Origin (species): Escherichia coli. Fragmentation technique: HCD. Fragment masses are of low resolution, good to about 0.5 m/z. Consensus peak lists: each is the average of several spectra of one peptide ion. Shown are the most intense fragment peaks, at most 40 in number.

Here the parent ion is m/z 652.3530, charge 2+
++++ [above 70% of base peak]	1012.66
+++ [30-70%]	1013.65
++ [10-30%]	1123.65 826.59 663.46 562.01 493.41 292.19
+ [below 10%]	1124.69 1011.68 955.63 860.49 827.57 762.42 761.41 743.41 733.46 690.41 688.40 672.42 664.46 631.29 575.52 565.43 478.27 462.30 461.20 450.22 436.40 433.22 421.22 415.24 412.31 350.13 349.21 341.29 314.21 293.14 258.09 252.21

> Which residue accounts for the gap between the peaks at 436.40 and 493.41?
Gap: 57.01 | Match: glycine (G) | Residue mass: 57.02

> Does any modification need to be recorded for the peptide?
Yes, the peptide has a heavy SILAC label on L9.

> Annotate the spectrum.
  436.40 y4+
  493.41 y5+
  663.46 y7+
  826.59 y8+
  955.63 y9+
  1012.66 y10+
  292.19 b2+
  349.21 b3+
  478.27 b4+
  1123.65 y11-NH3+
  562.01 y11-H2O++
  461.20 b4-NH3+
  450.22 a4+
  664.46 y7+ isotope
  827.57 y8+ isotope
  1013.65 y10+ isotope
  1124.69 y11-NH3+ isotope

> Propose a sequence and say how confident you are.
YQGEYVAGL(+6)AVK
ID confidence: 0.99

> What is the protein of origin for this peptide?
NAD(P)H dehydrogenase (quinone) (wrbA, P0A8G6), residues 184 to 195.

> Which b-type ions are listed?
b2, b3 and b4.